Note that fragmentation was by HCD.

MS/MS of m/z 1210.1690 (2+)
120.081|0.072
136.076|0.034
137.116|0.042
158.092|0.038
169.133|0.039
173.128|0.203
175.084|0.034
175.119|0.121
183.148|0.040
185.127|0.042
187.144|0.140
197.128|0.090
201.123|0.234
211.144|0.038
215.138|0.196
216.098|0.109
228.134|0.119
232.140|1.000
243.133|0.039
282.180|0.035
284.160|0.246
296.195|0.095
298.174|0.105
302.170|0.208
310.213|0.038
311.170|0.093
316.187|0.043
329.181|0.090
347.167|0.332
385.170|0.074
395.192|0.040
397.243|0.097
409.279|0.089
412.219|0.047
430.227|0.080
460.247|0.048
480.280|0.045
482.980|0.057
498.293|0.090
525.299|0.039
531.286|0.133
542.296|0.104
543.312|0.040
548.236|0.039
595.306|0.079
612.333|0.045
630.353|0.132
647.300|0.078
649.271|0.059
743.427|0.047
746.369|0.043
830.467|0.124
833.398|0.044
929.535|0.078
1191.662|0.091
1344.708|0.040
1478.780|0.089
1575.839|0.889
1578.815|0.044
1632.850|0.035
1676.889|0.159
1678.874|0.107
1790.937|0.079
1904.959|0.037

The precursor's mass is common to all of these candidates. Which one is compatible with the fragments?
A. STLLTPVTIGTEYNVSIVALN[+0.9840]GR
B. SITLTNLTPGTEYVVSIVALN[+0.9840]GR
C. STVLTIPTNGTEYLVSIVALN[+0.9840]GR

B fits best. The number of matched b and y ions is 11 for A, 15 for B and 10 for C.

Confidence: high
Explained peaks: 175.119 y1, 232.140 y2, 347.167 y3, 460.247 y4, 531.286 y5, 830.467 y8, 929.535 y9, 1191.662 y11, 1478.780 y14, 1575.839 y15, 201.123 b2, 302.170 b3, 630.353 b6, 743.427 b7, 1676.889 b16, 158.092 y1-NH3, 284.160 b3-H2O, 397.243 b4-H2O, 498.293 b5-H2O, 612.333 b6-H2O, 173.128 a2, 185.127 internal AL, 187.144 internal IT-CO, 197.128 internal IT-H2O, 215.138 internal IT, 216.098 internal TN, 228.134 internal NL, 298.174 internal TLT-H2O, 311.170 internal LTN-H2O, 316.187 internal TLT, 329.181 internal LTN, 385.170 internal PGTE, 430.227 internal TLTN, 548.236 internal PGTEY, 647.300 internal PGTEYV, 136.076 immonium Y